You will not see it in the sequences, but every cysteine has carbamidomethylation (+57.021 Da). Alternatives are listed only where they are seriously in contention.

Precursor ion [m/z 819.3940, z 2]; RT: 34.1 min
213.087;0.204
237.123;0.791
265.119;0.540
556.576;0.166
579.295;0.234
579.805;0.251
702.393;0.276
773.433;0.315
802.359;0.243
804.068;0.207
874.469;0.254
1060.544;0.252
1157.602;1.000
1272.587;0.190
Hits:
- TYTDPDATANAAISAR	90%
Intensity explained: 79%
Backbone bonds with an ion: 6 of 15
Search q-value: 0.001
Stretches of unproven order: T1-Y2, T3-D4, D6-A7, N10-R16
Marked peaks: 702.393 (y7), 773.433 (y8), 874.469 (y9), 1060.544 (y11), 1157.602 (y12), 579.295 (y12^2), 265.119 (b2), 237.123 (a2), 213.087 (DP internal)

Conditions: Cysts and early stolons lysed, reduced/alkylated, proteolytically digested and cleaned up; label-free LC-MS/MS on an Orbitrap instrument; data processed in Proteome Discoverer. Experimental condition: organism: Turritopsis sp; material: cyst; treatment: mechanical injury. Digestion enzyme: trypsin. Run on LTQ Orbitrap, fragmented with HCD.